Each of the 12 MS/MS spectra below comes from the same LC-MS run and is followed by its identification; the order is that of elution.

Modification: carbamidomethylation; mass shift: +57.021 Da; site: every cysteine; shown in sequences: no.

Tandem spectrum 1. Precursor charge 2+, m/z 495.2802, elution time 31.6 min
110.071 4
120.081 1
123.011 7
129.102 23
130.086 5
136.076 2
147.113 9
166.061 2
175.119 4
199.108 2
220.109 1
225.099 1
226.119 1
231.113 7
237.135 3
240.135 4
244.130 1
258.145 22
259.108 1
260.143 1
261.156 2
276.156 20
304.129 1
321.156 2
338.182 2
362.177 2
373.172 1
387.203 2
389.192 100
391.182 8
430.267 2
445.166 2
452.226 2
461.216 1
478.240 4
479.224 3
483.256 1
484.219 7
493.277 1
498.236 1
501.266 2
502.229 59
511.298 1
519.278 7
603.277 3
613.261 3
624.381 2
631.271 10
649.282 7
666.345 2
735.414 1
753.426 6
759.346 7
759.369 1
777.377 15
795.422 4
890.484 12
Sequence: VHELIHGGK - 90%
Calculated mass: 988.5454 Da; Measured neutral mass: 988.546 Da
Fragment ions:
ion	m/z
Imm-H	110.071
y1-H2O	129.102
y1-NH3	130.086
y1	147.113
b2	237.135
b4²⁺	240.135
y3-NH3	244.130
y3	261.156
a3	338.182
y5	511.298
y6	624.381
y7-H2O	735.414
y7	753.426
y8	890.484

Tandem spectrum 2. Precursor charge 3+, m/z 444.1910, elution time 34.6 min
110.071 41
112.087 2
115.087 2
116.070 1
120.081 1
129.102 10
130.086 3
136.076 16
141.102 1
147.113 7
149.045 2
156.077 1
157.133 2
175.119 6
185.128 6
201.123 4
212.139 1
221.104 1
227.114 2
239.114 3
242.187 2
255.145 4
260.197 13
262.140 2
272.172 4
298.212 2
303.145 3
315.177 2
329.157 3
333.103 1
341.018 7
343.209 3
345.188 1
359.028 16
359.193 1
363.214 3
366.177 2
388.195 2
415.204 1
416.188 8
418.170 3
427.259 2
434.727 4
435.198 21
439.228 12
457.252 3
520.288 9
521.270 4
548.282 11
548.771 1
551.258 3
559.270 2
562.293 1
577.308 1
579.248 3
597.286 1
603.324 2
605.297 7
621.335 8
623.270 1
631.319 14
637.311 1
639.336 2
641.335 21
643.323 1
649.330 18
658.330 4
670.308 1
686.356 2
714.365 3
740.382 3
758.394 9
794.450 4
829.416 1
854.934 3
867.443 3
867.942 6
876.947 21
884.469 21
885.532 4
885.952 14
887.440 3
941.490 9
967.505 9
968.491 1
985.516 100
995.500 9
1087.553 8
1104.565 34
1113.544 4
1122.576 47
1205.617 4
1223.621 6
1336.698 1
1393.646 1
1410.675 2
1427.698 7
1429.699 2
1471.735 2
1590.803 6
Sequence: RGDSYEDM[Oxidation]VDK - 90%
Calculated mass: 1329.5507 Da; Measured neutral mass: 1329.551 Da
Fragment ions:
ion	m/z
Imm-R-NH3	112.087
y1-H2O	129.102
y1-NH3	130.086
Imm-Y	136.076
y1	147.113
b3-H2O²⁺	156.077
y2	262.140
b3	329.157
a4	388.195
b4	416.188
a5	551.258
y5-CH4SO	559.270
b5	579.248
y5	623.270
Looks chimeric with: YRDLTHTSRPSNAPR, charge 4, m/z 443.48; its peaks: y1 175.119, y2 272.172, y3 343.209, b3 435.198, y4 457.252, b4 548.282, y6 641.335, b5 649.330, y8 884.469, b7 887.440, y9 985.516, y10 1122.576, y11 1223.621

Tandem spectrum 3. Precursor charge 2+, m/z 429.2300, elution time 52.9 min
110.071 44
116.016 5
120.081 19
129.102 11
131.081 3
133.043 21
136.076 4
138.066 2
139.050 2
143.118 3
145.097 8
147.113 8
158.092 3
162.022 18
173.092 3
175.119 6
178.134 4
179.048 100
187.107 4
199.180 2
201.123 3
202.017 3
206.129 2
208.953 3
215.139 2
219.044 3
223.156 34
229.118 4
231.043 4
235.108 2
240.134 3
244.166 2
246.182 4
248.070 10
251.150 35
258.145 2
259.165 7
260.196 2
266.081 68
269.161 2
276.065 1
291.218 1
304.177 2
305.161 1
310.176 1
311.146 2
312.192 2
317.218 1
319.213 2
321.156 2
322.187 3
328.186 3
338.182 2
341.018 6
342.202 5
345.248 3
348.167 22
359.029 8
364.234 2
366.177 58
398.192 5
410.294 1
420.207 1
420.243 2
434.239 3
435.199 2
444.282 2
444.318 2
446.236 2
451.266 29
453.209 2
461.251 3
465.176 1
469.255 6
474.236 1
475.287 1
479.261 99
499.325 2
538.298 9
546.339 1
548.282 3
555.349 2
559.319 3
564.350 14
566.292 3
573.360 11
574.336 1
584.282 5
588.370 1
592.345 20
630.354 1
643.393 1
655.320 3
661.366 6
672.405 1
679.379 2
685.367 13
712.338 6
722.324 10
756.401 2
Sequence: TAFSIYR - 90%
Calculated mass: 856.4443 Da; Measured neutral mass: 856.445 Da
Fragment ions:
ion	m/z
Imm-F	120.081
Imm-Y	136.076
a2	145.097
y1-NH3	158.092
b2	173.092
y1	175.119
y2-NH3	321.156
y2	338.182
y3-NH3	434.239
y3	451.266
y4	538.298
y5	685.367
y6	756.401
Looks chimeric with: M[Oxidation]GADFFR, charge 2, m/z 430.19; its peaks: y2 322.187, y3 469.255, y4 584.282, y5 655.320, y6 712.338

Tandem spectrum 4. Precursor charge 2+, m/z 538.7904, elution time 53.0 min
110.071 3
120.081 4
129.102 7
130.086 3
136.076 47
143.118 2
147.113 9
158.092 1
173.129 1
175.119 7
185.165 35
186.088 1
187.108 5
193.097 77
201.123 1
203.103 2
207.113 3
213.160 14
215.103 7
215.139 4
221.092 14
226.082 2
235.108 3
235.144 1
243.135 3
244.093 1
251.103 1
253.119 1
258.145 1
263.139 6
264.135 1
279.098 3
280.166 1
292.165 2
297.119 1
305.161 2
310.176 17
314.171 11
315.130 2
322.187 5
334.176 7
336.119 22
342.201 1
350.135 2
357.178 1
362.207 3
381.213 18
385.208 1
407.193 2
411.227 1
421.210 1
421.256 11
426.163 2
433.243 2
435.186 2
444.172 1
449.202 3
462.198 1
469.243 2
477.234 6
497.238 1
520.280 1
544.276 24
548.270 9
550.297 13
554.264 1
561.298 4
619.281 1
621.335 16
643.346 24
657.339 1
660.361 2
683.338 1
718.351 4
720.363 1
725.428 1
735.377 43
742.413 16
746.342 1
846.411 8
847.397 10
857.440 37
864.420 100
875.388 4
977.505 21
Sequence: VLENAEVFR - 99%
Calculated mass: 1075.5662 Da; Measured neutral mass: 1075.566 Da
Fragment ions:
ion	m/z
Imm-F	120.081
y1-NH3	158.092
y1	175.119
a2	185.165
b2	213.160
internal ENA-H2O	297.119
y2-NH3	305.161
internal ENA	315.130
y2	322.187
b3	342.201
internal LEN	357.178
y3	421.256
internal ENAE	444.172
y4	550.297
y5	621.335
y6-NH3	718.351
y6	735.377
y7-H2O	846.411
y7-NH3	847.397
y7	864.420
y8	977.505

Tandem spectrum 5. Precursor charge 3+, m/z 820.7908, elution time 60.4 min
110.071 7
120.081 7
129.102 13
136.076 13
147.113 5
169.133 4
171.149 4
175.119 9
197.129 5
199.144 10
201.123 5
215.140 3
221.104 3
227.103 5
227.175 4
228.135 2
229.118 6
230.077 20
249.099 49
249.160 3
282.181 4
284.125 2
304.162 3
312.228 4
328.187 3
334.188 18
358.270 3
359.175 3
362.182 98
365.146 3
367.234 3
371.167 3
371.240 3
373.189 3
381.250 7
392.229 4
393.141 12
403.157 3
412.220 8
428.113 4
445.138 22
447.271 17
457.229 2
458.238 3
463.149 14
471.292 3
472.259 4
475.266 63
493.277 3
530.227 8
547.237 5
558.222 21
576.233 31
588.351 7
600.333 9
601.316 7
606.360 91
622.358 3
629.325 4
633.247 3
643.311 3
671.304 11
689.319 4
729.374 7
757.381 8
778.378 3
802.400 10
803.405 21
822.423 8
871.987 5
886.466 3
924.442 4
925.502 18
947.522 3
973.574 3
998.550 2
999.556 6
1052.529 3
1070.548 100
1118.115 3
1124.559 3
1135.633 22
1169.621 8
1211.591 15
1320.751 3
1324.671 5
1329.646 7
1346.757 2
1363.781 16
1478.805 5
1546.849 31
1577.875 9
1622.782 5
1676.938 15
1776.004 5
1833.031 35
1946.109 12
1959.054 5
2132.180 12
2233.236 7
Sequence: LNTGEIGVVVDQNPSIPTRPVVR - 90%
Calculated mass: 2459.3496 Da; Measured neutral mass: 2459.351 Da
Fragment ions:
ion	m/z
y1	175.119
b2	228.135
y18²⁺	973.574
y12-NH3	1346.757
y12	1363.781
y13	1478.805
y14	1577.875
y15	1676.938
y16	1776.004
y17	1833.031
y18	1946.109
y20	2132.180
y21	2233.236

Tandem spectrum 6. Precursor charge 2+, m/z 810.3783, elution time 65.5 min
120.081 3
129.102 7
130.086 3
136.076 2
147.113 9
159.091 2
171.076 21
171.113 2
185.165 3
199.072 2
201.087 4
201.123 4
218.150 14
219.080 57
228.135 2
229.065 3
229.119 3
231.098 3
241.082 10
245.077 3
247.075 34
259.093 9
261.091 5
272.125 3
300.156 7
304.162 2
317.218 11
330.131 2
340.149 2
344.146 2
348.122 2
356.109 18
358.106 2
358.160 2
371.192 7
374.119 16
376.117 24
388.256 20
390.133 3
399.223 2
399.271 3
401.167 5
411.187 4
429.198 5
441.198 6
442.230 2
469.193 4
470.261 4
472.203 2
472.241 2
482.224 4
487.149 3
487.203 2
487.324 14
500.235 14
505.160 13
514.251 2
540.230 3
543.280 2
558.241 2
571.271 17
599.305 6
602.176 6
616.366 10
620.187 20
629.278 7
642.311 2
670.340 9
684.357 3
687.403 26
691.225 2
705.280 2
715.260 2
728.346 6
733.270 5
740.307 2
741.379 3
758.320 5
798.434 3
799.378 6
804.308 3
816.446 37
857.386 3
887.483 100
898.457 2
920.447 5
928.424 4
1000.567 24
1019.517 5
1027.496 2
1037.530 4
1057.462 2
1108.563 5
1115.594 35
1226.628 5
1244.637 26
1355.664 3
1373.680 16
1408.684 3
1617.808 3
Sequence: DMEEDIAEAEVAVAK - 99%
Calculated mass: 1618.7396 Da; Measured neutral mass: 1618.742 Da
Fragment ions:
ion	m/z
y1-H2O	129.102
y1-NH3	130.086
y1	147.113
internal VA	171.113
internal AE	201.087
y2-NH3	201.123
y2	218.150
a2	219.080
b2-H2O	229.065
internal DI	229.119
internal EE-CO	231.098
internal EE-H2O	241.082
internal ED	245.077
b2	247.075
internal EE	259.093
internal ME	261.091
internal AEA	272.125
internal DIA	300.156
y3	317.218
internal EAE	330.131
internal EDI-H2O	340.149
a3	348.122
internal EED-H2O	356.109
b3-H2O	358.106
internal EDI	358.160
internal AEVA	371.192
internal EED	374.119
b3	376.117
y4	388.256
internal MEE	390.133
internal EVAV	399.223
internal AEAE	401.167
internal EDIA	429.198
b4-H2O	487.149
internal EEDI	487.203
y5	487.324
b4	505.160
b5-H2O	602.176
y6	616.366
b5	620.187
y7	687.403
a6	705.280
b6-H2O	715.260
b6	733.270
y8-H2O	798.434
b7	804.308
y8	816.446
y9	887.483
y10	1000.567
y11	1115.594
y12-H2O	1226.628
y12	1244.637
y13-H2O	1355.664
y13	1373.680

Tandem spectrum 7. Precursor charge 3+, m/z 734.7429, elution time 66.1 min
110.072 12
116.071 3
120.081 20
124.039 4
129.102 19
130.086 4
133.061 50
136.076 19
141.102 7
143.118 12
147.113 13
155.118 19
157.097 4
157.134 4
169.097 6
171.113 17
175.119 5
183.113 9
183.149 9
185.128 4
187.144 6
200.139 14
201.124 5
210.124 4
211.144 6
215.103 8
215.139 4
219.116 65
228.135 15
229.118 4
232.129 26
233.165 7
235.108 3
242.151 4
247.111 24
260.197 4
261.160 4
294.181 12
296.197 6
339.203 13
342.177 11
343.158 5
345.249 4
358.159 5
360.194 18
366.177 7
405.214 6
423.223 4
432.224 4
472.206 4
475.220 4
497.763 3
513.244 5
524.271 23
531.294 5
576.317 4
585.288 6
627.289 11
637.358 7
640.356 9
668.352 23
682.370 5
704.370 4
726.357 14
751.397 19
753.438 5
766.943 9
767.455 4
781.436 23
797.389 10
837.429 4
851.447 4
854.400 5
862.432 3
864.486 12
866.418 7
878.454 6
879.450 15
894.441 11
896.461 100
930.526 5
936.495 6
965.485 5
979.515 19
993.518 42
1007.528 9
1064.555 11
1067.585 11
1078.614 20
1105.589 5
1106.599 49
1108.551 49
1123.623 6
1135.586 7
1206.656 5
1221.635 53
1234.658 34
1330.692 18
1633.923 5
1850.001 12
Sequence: LAPASETPLAALHEAGGVSAVLK - 90%
Calculated mass: 2201.2056 Da; Measured neutral mass: 2201.207 Da
Fragment ions:
ion	m/z
Imm-H	110.072
y1-H2O	129.102
y1-NH3	130.086
y1	147.113
a2	157.134
b2	185.128
y2	260.197
y16²⁺	766.943
y10	930.526
y11	1067.585
y17	1633.923
y19	1850.001

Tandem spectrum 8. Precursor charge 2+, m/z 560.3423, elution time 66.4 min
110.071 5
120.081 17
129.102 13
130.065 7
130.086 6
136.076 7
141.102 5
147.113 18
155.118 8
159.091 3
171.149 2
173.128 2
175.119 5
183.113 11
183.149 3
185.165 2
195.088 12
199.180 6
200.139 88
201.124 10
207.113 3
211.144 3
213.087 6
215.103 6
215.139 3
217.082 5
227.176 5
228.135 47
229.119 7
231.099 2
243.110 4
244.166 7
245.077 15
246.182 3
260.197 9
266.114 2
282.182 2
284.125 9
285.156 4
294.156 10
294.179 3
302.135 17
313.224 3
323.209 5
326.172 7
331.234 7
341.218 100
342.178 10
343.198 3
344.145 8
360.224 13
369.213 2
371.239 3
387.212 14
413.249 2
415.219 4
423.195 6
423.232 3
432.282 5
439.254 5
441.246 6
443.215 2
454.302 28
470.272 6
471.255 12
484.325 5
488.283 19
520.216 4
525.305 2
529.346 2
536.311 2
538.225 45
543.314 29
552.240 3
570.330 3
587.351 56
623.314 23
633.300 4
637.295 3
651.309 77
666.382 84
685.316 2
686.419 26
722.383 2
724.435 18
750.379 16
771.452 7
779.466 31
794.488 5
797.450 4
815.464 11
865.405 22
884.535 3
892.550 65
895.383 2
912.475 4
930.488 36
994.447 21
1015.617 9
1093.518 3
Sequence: NILIPDLPPK - 99%
Calculated mass: 1118.6699 Da; Measured neutral mass: 1118.670 Da
Fragment ions:
ion	m/z
y1-H2O	129.102
y1-NH3	130.086
y1	147.113
a2	200.139
b2	228.135
y2	244.166
a3	313.224
b3-H2O	323.209
internal IPD	326.172
b3	341.218
internal LIPD	439.254
b4	454.302
b6	666.382
b7	779.466
y8	892.550
Looks chimeric with: GHVEDIVDEVVQNVK, charge 3, m/z 560.62; its peaks: b2 195.088, y2 246.182, b3 294.156, y3 360.224, y4 488.283, b5 538.225, y5 587.351, b6 651.309, y6 686.419, b7 750.379, y7 815.464, b8 865.405, y8 930.488, b9 994.447, b10 1093.518

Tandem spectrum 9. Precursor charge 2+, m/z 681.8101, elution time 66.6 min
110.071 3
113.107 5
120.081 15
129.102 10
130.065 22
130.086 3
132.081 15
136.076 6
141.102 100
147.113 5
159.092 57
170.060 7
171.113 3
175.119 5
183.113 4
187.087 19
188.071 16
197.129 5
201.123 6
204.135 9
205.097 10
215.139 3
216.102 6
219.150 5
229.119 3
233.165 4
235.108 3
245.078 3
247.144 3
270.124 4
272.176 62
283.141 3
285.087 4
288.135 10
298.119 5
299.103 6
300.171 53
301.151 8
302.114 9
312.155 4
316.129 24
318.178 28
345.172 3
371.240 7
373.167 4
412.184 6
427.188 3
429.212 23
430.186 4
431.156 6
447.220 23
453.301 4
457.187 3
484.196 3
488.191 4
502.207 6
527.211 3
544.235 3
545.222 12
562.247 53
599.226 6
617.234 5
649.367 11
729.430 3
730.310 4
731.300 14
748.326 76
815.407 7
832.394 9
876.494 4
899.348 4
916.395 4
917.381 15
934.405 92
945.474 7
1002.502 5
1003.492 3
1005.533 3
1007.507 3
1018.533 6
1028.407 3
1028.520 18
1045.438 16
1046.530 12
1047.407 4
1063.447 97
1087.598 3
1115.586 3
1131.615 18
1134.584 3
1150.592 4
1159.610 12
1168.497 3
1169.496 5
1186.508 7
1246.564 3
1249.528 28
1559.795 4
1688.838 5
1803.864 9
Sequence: IWEWWDENGK - 99%
Calculated mass: 1361.6041 Da; Measured neutral mass: 1361.606 Da
Fragment ions:
ion	m/z
y1-H2O	129.102
y1-NH3	130.086
y1	147.113
Imm-W	159.092
y2	204.135
internal DE	245.078
a2	272.176
internal WE-CO	288.135
internal WE-H2O	298.119
b2	300.171
y3-NH3	301.151
internal WD	302.114
internal WE	316.129
y3	318.178
internal WW-CO	345.172
internal WW	373.167
b3	429.212
internal WDE	431.156
y4	447.220
internal WEW-H2O	484.196
internal WWD	488.191
internal WEW	502.207
y5-H2O	544.235
y5-NH3	545.222
y5	562.247
internal EWWD	617.234
y6-H2O	730.310
y6-NH3	731.300
y6	748.326
b6	916.395
y7-NH3	917.381
y7	934.405
b7	1045.438
y8	1063.447
y9	1249.528
Looks chimeric with: QLDEWREDNPLTYLPR, charge 3, m/z 682.34; its peaks: y1 175.119, y5 649.367, b9 1186.508, y12 1559.795, y13 1688.838, y14 1803.864

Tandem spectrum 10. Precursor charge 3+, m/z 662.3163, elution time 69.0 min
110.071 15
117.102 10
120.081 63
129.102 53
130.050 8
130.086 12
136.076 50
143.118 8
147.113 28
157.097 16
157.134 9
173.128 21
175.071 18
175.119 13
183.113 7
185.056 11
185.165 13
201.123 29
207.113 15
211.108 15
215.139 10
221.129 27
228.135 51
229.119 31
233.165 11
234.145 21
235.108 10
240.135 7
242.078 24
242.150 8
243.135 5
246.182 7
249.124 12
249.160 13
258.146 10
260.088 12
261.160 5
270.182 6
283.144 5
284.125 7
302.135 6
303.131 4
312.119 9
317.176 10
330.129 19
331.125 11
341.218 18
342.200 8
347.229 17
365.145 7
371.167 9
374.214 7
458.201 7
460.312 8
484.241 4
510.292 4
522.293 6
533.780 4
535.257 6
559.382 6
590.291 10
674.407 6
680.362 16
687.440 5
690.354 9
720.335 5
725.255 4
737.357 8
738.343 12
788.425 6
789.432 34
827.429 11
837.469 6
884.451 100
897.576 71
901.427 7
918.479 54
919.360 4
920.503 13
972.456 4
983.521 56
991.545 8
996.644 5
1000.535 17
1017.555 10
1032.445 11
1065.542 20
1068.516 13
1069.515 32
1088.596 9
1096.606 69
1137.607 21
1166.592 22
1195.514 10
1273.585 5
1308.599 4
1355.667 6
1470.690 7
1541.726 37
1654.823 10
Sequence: DSGAIADSMHYVDLYISK - 99%
Calculated mass: 1983.9248 Da; Measured neutral mass: 1983.927 Da
Fragment ions:
ion	m/z
Imm-H	110.071
y1-H2O	129.102
y1-NH3	130.086
Imm-Y	136.076
y1	147.113
a2	175.071
b2-H2O	185.056
y2	234.145
b3-H2O	242.078
internal GAI	242.150
b3	260.088
a4	303.131
b4	331.125
y3	347.229
y4	510.292
y7	837.469
y8-NH3	983.521
y8	1000.535
y9	1137.607
y11	1355.667
y12	1470.690
y13	1541.726
y14	1654.823
Looks chimeric with: VQLVGFGTFEVK, charge 2, m/z 662.37; its peaks: b2 228.135, y2 246.182, b3 341.218, y4 522.293, y6 680.362, y7 827.429, y8 884.451, y10 1096.606

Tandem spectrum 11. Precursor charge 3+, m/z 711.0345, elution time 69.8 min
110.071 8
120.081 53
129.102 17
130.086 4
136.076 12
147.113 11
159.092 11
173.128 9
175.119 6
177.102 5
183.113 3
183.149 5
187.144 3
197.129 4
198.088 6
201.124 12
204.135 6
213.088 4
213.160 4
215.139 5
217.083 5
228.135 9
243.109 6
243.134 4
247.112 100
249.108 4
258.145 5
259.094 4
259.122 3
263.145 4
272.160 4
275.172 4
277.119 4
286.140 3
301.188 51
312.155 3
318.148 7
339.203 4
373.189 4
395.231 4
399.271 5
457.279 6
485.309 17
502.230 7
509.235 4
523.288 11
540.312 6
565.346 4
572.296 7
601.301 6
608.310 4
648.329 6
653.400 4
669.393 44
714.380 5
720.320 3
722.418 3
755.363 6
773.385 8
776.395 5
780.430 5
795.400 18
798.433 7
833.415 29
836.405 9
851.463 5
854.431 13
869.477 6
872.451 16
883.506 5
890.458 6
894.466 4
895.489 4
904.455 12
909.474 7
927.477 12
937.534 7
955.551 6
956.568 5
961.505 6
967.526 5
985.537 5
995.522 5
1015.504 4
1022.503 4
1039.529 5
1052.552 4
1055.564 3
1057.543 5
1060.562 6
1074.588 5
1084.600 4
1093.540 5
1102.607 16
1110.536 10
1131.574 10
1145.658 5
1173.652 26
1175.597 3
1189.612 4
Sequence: QVLQALSEMGFEEPSPIQK - 90%
Calculated mass: 2130.0667 Da; Measured neutral mass: 2130.082 Da
Fragment ions:
ion	m/z
Imm-F	120.081
y1-H2O	129.102
y1-NH3	130.086
y1	147.113
b2	228.135
y2-NH3	258.145
internal ALS	272.160
y2	275.172
internal PIQ	339.203
internal PSPI	395.231
y4	485.309
b5-NH3	523.288
b5	540.312
b6	653.400
y6	669.393
b7-H2O	722.418
y7-H2O	780.430
y7	798.433
b8-H2O	851.463
b8	869.477
y8-H2O	909.474
y8	927.477
b10-H2O	1039.529
b10	1057.543
y10	1131.574

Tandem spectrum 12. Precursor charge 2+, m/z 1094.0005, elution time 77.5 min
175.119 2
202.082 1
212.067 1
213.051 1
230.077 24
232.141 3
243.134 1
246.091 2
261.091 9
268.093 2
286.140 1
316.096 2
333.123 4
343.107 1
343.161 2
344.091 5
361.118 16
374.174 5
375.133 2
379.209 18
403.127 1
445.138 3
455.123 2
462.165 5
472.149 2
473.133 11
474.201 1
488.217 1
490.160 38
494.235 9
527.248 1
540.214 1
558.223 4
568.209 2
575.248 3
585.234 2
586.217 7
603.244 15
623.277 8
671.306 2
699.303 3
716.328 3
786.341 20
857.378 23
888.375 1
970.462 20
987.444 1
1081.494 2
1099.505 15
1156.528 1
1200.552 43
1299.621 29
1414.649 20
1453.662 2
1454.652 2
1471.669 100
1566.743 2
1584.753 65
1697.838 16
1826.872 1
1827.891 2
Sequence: DNMEILGDVTELAYEDFGR - 99%
Calculated mass: 2185.9838 Da; Measured neutral mass: 2185.986 Da
Fragment ions:
ion	m/z
y1	175.119
a2	202.082
b2-H2O	212.067
b2-NH3	213.051
b2	230.077
y2	232.141
internal EI	243.134
internal NM	246.091
internal ME	261.091
internal LGD	286.140
a3	333.123
b3-H2O	343.107
b3-NH3	344.091
b3	361.118
internal MEI	374.174
internal NME	375.133
y3	379.209
a4	462.165
b4-H2O	472.149
b4-NH3	473.133
internal NMEI	488.217
b4	490.160
y4	494.235
a5	575.248
b5-H2O	585.234
b5-NH3	586.217
b5	603.244
y5	623.277
b6-NH3	699.303
b6	716.328
y6	786.341
y7	857.378
b8	888.375
y8	970.462
b9	987.444
y9-H2O	1081.494
y9	1099.505
y10	1200.552
y11	1299.621
y12	1414.649
y13-H2O	1453.662
y13-NH3	1454.652
y13	1471.669
y14-H2O	1566.743
y14	1584.753
y15	1697.838
y16	1826.872
y16 isotope	1827.891

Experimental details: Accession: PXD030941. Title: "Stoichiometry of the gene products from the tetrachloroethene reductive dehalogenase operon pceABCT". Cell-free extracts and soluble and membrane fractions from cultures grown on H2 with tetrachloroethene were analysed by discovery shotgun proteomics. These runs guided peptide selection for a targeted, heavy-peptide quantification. Digest: trypsin. Data acquired on Orbitrap Exploris 480.